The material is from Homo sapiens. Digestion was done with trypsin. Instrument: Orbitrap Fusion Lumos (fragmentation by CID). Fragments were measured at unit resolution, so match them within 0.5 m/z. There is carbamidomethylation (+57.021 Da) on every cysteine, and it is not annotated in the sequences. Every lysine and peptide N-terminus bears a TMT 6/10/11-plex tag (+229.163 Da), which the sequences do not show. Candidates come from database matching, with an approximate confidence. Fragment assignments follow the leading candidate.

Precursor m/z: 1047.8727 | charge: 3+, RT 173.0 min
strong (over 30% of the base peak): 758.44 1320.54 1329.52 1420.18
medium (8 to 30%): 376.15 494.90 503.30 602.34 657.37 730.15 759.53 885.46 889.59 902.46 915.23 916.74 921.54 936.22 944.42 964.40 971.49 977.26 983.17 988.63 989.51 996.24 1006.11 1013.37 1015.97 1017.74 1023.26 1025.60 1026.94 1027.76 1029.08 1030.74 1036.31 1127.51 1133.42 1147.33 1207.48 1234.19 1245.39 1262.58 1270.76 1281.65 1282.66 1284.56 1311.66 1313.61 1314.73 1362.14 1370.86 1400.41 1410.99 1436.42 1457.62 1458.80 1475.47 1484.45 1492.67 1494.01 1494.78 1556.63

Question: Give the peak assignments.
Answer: y5 at 889.59, y6 at 988.63, y6^2 at 494.90, y9 at 1313.61, y20^2 at 1270.76, y21^2 at 1320.54, b3 at 503.30, b4 at 602.34, b7 at 902.46, b8 at 989.51, b12 at 1556.63, b19^2 at 1127.51, b21^2 at 1362.14, b22^2 at 1420.18, b23^2 at 1484.45, y4-H2O at 758.44, b7-NH3 at 885.46, b23-H2O^2 at 1475.47, a10 at 1284.56, b15^2 or y14^2 at 915.23, b8-H2O or y6-NH3 at 971.49, y4-H2O isotope at 759.53, y9 isotope at 1314.73

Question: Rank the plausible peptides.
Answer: TGDVQTASYCMLQGSPLDVLKDER, firm